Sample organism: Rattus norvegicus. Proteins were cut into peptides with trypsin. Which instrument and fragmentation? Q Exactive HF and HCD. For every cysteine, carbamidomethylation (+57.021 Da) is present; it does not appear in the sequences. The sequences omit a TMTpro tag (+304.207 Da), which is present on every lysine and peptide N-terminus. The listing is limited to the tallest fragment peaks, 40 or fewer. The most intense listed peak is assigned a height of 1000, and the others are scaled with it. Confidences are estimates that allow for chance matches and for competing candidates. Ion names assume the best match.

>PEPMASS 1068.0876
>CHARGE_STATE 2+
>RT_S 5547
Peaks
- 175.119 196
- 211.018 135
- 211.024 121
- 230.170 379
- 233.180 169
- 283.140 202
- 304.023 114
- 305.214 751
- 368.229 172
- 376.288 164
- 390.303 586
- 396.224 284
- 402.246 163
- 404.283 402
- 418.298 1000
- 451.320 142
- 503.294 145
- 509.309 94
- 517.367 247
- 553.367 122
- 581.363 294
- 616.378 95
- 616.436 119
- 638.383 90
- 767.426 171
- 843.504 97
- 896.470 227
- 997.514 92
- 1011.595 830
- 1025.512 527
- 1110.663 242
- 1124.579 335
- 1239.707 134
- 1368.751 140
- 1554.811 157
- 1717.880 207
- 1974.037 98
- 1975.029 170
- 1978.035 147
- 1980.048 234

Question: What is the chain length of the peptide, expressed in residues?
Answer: Residues: 18.

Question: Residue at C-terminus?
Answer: Arginine, R.

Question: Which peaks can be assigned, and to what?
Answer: 175.119 y1; 402.246 y4; 503.294 y5; 616.378 y6; 843.504 y9; 1011.595 y11; 1110.663 y12; 1239.707 y13; 1368.751 y14; 1554.811 y16; 1717.880 y17; 418.298 b1; 581.363 b2; 638.383 b3; 767.426 b4; 896.470 b5; 1025.512 b6; 1124.579 b7; 390.303 a1; 553.367 a2; 997.514 a6; 283.140 internal PAGG; 396.224 internal PAGGI; 509.309 internal PAGGII; 305.214 tag ion

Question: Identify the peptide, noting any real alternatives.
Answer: LYGEEEVPAGGIITGIGR [firm, 99%]

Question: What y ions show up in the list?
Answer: y1, y4, y5, y6, y9, y11, y12, y13, y14, y16 and y17.